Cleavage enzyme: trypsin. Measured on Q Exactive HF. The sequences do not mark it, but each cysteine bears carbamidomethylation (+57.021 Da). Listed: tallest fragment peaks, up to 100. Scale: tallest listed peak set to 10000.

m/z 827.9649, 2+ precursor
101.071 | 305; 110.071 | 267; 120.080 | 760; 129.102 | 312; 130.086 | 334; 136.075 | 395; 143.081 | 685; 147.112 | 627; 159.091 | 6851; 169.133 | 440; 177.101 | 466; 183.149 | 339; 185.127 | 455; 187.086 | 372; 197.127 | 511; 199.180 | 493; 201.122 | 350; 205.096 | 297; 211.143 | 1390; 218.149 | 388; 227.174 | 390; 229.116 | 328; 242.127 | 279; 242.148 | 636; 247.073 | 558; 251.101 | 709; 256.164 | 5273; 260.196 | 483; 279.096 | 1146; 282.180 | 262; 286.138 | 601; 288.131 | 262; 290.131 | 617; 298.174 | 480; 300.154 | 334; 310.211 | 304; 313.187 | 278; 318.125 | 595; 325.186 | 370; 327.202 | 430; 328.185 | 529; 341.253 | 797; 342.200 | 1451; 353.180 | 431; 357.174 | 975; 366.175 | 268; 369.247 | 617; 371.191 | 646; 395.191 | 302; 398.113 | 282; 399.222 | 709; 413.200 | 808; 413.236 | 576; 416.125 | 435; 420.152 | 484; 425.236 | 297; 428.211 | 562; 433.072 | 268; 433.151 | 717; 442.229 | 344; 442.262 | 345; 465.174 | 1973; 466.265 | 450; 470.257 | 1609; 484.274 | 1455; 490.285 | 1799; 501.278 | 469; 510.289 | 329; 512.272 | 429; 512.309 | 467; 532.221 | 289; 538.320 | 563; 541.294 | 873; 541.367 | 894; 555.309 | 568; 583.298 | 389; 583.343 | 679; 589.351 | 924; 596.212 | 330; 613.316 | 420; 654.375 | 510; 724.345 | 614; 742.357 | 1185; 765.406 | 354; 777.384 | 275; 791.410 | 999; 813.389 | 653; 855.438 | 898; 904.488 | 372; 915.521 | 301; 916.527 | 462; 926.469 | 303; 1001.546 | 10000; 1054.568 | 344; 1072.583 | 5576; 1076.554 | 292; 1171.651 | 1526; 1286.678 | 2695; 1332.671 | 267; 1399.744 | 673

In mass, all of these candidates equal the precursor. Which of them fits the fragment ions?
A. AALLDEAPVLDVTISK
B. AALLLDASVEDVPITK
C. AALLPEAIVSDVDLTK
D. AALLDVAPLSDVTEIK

D - AALLDVAPLSDVTEIK. How many b and y ions does each candidate match? 9 for A, 6 for B, 7 for C and 17 for D.

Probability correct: 99%
Assigned peaks: 1001.546 y9, 1072.583 y10, 256.164 b3, 1286.678 y12, 490.285 y4, 1171.651 y11, 484.274 b5, 342.200 internal LLD, 211.143 internal PL, 791.410 y7, 589.351 y5, 413.200 internal PLSD, 341.253 a4, 399.222 internal LDVA, 143.081 b2, 583.343 b6, 147.112 y1, 369.247 b4, 286.138 internal DVA, 413.236 internal ALLD, 328.185 internal LDV, 654.375 b7, 199.180 internal LL-CO, 260.196 y2, 298.174 internal PLS, 501.278 y9^2+, 185.127 internal AL, 466.265 b5-H2O, 512.272 internal PLSDV, 613.316 internal PLSDVT, 227.174 internal LL, 904.488 y8, 201.122 internal LS, 1054.568 y10-H2O, 183.149 internal PL-CO, 130.086 y1-NH3, 229.116 internal LD, 129.102 y1-H2O, 282.180 internal APL